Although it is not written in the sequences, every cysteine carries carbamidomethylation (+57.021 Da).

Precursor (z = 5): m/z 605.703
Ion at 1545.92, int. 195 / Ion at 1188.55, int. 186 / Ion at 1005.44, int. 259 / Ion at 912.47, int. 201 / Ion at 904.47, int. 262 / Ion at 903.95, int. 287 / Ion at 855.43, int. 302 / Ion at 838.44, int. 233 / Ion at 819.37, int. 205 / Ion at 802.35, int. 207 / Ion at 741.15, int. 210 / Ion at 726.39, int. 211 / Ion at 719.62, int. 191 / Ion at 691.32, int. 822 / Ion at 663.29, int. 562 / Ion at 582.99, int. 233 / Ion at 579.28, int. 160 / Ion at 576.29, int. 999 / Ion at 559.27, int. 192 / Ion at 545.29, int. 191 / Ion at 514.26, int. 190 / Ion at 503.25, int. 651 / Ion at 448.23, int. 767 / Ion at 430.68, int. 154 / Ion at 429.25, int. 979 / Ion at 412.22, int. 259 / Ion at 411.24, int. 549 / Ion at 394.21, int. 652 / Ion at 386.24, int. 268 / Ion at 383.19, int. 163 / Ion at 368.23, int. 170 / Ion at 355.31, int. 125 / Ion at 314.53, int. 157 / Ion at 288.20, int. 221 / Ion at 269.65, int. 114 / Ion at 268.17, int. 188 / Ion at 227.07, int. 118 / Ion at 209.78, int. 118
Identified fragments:
ion	m/z
y4	576.29
y5	691.32
y3	448.23
b14(2+)	855.43
y8	1005.44
y2	288.20
y6-17	802.35
y6	819.37
internal-PVA	268.17
internal-PVAD	383.19
Peptide: NANFKFTDHLKYVMLPVADQDQCIR picked at isotope +1
Est. probability: 0.85
Next best: another sequence or form (confidence 0.15)
PTMs: only the fixed ones; Chemical formula: C134H207N37O39S2; Calculated mass: 3022.4793 Da; Matched intensity: 35%; Backbone bonds with an ion: 7 of 24; From protein: Haptoglobin (HP, P00738); Location: 287-311; Order not shown by the fragments: N1-M14, L15-V17, A18-D19, I24-R25

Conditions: Taxonomy: Homo sapiens. Recorded for this sample: material: urine; method: MStern blot, Q Exactive, 75 min gradient, DDA. The proteins underwent trypsin digestion. MS/MS fragmentation: HCD.